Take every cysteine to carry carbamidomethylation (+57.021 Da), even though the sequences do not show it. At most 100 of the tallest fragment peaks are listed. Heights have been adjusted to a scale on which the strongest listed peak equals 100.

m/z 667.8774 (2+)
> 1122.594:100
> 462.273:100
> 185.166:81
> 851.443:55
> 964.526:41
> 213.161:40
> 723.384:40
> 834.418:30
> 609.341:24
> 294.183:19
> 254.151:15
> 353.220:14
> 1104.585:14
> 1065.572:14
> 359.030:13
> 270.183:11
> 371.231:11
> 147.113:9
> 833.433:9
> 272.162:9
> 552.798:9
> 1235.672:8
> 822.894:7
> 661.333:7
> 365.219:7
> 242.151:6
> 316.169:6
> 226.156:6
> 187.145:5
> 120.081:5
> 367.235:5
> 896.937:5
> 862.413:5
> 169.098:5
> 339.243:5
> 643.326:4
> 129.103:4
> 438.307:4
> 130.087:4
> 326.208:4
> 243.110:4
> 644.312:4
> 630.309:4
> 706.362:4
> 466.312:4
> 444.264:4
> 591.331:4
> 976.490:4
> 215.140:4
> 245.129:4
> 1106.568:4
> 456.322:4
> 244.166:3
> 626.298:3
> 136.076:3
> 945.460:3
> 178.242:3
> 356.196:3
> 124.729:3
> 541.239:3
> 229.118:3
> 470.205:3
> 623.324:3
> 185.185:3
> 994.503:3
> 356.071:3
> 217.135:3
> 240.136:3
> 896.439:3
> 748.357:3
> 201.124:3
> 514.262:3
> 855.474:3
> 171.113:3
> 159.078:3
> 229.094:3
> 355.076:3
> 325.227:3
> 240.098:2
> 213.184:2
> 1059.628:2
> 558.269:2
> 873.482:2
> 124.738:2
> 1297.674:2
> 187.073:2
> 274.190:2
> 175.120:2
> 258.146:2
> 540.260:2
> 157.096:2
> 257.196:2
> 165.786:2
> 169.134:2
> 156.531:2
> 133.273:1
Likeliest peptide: VLGTIQNFPAFK
Probability correct: 99%
Mass error: +0.6 ppm
Share of listed intensity explained: 78%
Source protein: Peptidase_M13_N domain-containing protein (nep-17, O45569)
Location: 803-814
Order not fixed by the main ion series: none
Annotation: y1 at 147.113, y2 at 294.183, y3 at 365.219, y4 at 462.273, y5 at 609.341, y6 at 723.384, y7 at 851.443, y8 at 964.526, y9 at 1065.572, y10 at 1122.594, y11 at 1235.672, b2 at 213.161, b3 at 270.183, b4 at 371.231, b8 at 873.482, y1-H2O at 129.103, y1-NH3 at 130.087, y4-H2O at 444.264, y6-NH3 at 706.362, y7-NH3 at 834.418, y10-H2O at 1104.585, y10-H2O^2 at 552.798, b4-H2O at 353.220, b8-H2O at 855.474, a2 at 185.166, internal GT at 159.078, internal PA at 169.098, internal LG at 171.113, internal TI-CO at 187.145, internal TI at 215.140, internal FP-CO at 217.135, internal IQ at 242.151, internal QN at 243.110, internal FP at 245.129, internal LGT-H2O at 254.151, internal LGT at 272.162, internal FPA at 316.169, internal IQN at 356.196, imm. F at 120.081

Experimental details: The analysed material came from Caenorhabditis elegans. About 1,500 worms per replicate were lysed with SDS/guanidinium buffer, sonicated with glass beads, reduced, alkylated and digested by SP3. Label-free DDA HCD nanoLC-MS/MS used a 2 h gradient on a 50 cm C18 column with an Orbitrap Fusion Lumos. Experimental condition: material: whole body; genotype: wild type; treatment: Pseudomonas lurida MYb11; time: 12 h post L4 (young adult); medium: peptone-free medium plates. Proteins were cut into peptides with trypsin. Tandem mass spectra were obtained on Orbitrap Fusion Lumos by means of HCD fragmentation.